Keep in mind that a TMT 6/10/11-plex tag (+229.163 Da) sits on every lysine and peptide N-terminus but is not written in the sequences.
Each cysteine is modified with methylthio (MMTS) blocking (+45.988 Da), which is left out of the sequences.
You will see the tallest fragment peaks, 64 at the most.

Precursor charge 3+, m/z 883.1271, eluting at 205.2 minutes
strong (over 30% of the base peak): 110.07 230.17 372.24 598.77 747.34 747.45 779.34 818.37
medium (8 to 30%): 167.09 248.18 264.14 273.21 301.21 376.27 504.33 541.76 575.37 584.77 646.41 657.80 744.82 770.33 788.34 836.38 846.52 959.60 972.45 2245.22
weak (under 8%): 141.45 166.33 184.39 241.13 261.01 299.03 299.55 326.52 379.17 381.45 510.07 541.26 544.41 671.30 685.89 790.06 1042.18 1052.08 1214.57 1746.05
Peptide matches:
1) AAPCEAPGHSYESLLVTAAQK, 0.99
Modified residues: only the fixed ones | Monoisotopic mass: 2646.3551 Da | Intensity explained: 71% | Backbone bonds with an ion: 15 of 20 | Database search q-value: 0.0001 | Species: Oryctolagus cuniculus | Observed mass: 2646.359 Da | Residues the ladder does not order: P3-E5, P7-G8, H9-S10, Y11-E12
Ions assigned: H immonium 110.07, b6 818.37, b2 372.24, cleaved tag 230.17, y5 747.45, b5 747.34, b10++ 598.77, b13-H2O++ 779.34, y6 846.52, y1 376.27, b8 972.45, y3 575.37, y2 504.33, b12++ 744.82, y4 646.41, y7 959.60, b13++ 788.34, a1 273.21, b1 301.21, b11-H2O++ 671.30

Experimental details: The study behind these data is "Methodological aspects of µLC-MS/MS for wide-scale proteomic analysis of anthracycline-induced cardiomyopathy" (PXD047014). The sample was obtained from Oryctolagus cuniculus. The study tests whether microflow LC-MS/MS can replace nanoflow LC-MS/MS for deep TMT-based proteomics, applied to rabbit left ventricular myocardium from severe daunorubicin-induced cardiomyopathy. Three daunorubicin-treated and three saline control rabbits were TMT-labelled, pooled, and analysed after 1D or 2D (high-pH fractionation) separation. The sample: strain: New Zealand White; material: left ventricular myocardium; tmt channels: daunorubicin-treated and saline control, 3 animals each. The peptides result from digestion with trypsin. MS instrument: Q Exactive | fragmentation: HCD.